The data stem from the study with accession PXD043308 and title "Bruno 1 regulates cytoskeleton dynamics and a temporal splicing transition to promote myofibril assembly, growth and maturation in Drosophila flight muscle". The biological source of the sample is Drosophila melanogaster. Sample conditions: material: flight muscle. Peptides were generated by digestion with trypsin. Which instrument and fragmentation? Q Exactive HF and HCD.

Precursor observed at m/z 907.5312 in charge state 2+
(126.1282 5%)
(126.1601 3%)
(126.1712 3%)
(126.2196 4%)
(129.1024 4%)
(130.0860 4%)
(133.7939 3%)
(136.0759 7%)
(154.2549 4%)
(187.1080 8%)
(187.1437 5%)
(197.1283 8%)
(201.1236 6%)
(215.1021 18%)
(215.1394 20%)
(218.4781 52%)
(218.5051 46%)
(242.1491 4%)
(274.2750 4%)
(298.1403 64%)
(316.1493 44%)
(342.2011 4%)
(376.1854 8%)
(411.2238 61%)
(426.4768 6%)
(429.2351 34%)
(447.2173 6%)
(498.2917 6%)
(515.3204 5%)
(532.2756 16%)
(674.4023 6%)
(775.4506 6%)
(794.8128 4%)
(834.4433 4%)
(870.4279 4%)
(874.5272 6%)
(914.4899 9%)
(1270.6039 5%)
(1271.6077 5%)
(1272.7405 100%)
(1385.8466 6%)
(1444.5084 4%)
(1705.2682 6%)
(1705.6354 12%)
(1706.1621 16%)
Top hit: DVTLLPTTVVTSLDVIK (90%)
Mods: none | Chemical formula: C82H144N18O27 | Theoretical neutral mass: 1813.0448 Da | Matched intensity: 62% | Backbone bonds with an ion: 7 of 16 | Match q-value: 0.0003 | Protein's organism: Drosophila melanogaster | Precursor neutral mass: 1813.048 Da | Residues whose order the peaks leave open: D1-V2, P6-V9, S12-K17
Explained peaks:
(126.1282 5%) unassigned
(126.1601 3%) unassigned
(126.1712 3%) unassigned
(126.2196 4%) unassigned
(129.1024 4%) y1-18
(130.0860 4%) y1-17
(133.7939 3%) unassigned
(136.0759 7%) unassigned
(154.2549 4%) unassigned
(187.1080 8%) a2
(187.1437 5%) internal-TL-28
(197.1283 8%) internal-TL-18
(201.1236 6%) internal-VT
(215.1021 18%) b2
(215.1394 20%) internal-TL
(218.4781 52%) unassigned
(218.5051 46%) unassigned
(242.1491 4%) unassigned
(274.2750 4%) unassigned
(298.1403 64%) b3-18
(316.1493 44%) b3
(342.2011 4%) unassigned
(376.1854 8%) unassigned
(411.2238 61%) b4-18
(426.4768 6%) unassigned
(429.2351 34%) b4
(447.2173 6%) unassigned
(498.2917 6%) internal-PTTVV
(515.3204 5%) unassigned
(532.2756 16%) unassigned
(674.4023 6%) y6
(775.4506 6%) y7
(794.8128 4%) unassigned
(834.4433 4%) unassigned
(870.4279 4%) unassigned
(874.5272 6%) y8
(914.4899 9%) unassigned
(1270.6039 5%) unassigned
(1271.6077 5%) unassigned
(1272.7405 100%) y12
(1385.8466 6%) y13
(1444.5084 4%) unassigned
(1705.2682 6%) unassigned
(1705.6354 12%) unassigned
(1706.1621 16%) unassigned